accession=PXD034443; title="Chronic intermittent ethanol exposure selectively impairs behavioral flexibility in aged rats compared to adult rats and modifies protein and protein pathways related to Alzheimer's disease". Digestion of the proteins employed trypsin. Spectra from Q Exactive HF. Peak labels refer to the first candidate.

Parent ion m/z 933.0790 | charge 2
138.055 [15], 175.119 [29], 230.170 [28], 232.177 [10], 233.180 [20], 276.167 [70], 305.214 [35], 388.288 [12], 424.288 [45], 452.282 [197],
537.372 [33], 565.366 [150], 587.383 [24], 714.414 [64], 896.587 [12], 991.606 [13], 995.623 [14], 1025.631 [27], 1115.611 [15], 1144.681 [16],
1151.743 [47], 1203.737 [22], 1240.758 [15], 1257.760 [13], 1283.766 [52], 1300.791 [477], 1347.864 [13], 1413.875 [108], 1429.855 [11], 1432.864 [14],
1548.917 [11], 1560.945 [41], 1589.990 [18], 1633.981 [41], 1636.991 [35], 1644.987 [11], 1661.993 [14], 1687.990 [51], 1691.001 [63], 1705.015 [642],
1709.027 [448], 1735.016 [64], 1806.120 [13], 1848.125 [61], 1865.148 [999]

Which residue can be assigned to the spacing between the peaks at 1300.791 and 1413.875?
They sit 113.084 apart, and that matches leucine or isoleucine (L/I) (residue mass 113.084).

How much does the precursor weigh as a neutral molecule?
Evaluating 2 × (m/z − 1.00728) gives 1864.143 Da.

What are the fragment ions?
175.119: y1 | 276.167: y2 | 714.414: y6 | 1203.737: y8 | 1300.791: y9 | 1413.875: y10 | 452.282: b1 | 565.366: b2 | 1151.743: b5 | 1347.864: b7 | 1589.990: b9 | 1283.766: y9-NH3 | 424.288: a1 | 537.372: a2 | 1865.148: p | 587.383: internal PGK[TMTpro] | 896.587: internal PGK[TMTpro]PVL | 305.214: whole tag

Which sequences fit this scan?
1) [TMTpro]-FIPGK[TMTpro]PVLETR	near certain, 99%

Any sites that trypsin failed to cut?
No missed sites.

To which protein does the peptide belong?
NFU1 iron-sulfur cluster scaffold homolog, mitochondrial (Nfu1, D3ZA85), residues 72 to 82.

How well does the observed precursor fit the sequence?
The theoretical value, m/z 933.0789, yields a relative error of +0.2 ppm.